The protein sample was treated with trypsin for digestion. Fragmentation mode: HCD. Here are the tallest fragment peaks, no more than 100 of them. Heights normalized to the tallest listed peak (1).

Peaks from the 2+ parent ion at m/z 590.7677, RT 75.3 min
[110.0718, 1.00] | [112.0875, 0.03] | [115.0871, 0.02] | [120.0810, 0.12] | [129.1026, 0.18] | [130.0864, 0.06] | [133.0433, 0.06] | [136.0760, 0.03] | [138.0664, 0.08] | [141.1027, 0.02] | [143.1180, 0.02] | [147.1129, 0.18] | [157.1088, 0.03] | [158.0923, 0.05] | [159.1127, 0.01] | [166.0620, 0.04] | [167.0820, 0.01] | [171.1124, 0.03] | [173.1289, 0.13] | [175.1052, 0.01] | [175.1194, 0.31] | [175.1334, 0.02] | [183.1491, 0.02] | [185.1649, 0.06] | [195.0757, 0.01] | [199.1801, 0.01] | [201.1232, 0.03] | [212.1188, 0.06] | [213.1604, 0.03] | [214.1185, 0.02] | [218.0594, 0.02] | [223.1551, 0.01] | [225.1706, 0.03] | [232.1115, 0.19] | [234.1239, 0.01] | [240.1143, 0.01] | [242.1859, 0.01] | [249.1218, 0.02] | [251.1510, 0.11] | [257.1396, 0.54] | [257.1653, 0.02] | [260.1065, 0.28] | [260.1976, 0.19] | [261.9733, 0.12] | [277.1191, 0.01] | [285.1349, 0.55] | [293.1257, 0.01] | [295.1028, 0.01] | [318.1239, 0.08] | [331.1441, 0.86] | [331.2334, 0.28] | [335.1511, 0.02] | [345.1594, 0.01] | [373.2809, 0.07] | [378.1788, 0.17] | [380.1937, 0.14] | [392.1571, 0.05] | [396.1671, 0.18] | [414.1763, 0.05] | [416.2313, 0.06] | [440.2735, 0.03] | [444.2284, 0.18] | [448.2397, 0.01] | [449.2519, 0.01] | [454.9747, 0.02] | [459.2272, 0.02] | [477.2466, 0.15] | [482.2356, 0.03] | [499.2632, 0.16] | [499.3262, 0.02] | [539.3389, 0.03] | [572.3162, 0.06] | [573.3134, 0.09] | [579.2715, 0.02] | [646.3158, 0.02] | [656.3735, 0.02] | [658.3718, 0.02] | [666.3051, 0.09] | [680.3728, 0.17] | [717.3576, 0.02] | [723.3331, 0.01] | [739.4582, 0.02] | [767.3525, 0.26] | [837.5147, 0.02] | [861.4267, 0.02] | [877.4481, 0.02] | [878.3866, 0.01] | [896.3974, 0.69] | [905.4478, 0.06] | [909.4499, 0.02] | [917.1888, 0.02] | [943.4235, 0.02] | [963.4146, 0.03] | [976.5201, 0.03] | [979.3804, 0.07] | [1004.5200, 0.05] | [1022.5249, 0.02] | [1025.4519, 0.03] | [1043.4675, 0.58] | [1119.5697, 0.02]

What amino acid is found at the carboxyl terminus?
The residue is arginine (R).

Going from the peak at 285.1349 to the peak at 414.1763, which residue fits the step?
Gap: 129.0414 | Match: glutamate (E) | Residue mass: 129.0426

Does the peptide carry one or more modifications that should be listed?
Yes. Mods: carbamidomethylation on C8.

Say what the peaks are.
175.1194 is y1 | 335.1511 is y2 | 448.2397 is y3 | 579.2715 is y4 | 666.3051 is y5 | 767.3525 is y6 | 896.3974 is y7 | 1043.4675 is y8 | 285.1349 is b2 | 414.1763 is b3 | 157.1088 is y1-H2O | 158.0923 is y1-NH3 | 318.1239 is y2-NH3 | 878.3866 is y7-H2O | 1025.4519 is y8-H2O | 396.1671 is b3-H2O | 257.1396 is a2 | 249.1218 is internal-FE-CO | 277.1191 is internal-FE | 110.0718 is imm. H | 112.0875 is imm. R-NH3 | 120.0810 is imm. F | 133.0433 is imm. C(cam)

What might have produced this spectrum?
HFETSMIC(+57.02)R (prob. 99%)

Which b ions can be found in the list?
b2 and b3.